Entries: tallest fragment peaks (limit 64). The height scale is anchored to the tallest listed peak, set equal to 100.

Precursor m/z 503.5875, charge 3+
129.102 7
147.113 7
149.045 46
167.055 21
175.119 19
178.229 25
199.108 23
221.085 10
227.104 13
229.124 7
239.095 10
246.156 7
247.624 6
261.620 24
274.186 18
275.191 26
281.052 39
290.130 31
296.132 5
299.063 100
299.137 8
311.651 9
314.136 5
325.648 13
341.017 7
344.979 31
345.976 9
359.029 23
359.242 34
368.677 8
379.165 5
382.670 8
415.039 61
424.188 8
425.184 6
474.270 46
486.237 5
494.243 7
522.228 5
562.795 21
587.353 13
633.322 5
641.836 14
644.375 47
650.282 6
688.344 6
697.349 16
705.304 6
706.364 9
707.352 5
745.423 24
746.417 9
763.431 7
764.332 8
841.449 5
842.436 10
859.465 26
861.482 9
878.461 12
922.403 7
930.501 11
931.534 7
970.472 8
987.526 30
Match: PESAHGANTGLDIAR, firm
Formula: C62H101N21O23; Precursor error: +1.8 ppm; Explained intensity: 45%; Cleavages seen: 13 of 14; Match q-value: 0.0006; Neutral mass: 1507.741 Da; Cleavage: one end was not made by the enzyme
Ions assigned: 175.119 [y1] | 246.156 [y2] | 359.242 [y3] | 474.270 [y4] | 587.353 [y5] | 644.375 [y6] | 745.423 [y7] | 859.465 [y8] | 930.501 [y9] | 987.526 [y10] | 562.795 [y11²⁺] | 641.836 [y13²⁺] | 227.104 [b2] | 314.136 [b3] | 522.228 [b5] | 261.620 [b5²⁺] | 290.130 [b6²⁺] | 325.648 [b7²⁺] | 764.332 [b8] | 382.670 [b8²⁺] | 922.403 [b10] | 229.124 [y4-NH3²⁺] | 841.449 [y8-H2O] | 842.436 [y8-NH3] | 633.322 [y13-NH3²⁺] | 697.349 [y14-H2O²⁺] | 424.188 [b9-H2O²⁺] | 199.108 [a2]

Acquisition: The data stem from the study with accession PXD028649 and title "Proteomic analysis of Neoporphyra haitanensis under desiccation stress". The sample was sourced from Pyropia haitanensis. Sample conditions: material: thalli; treatment: desiccation to 5% relative water content. Protease used: trypsin. Setup: Orbitrap Fusion Lumos, HCD.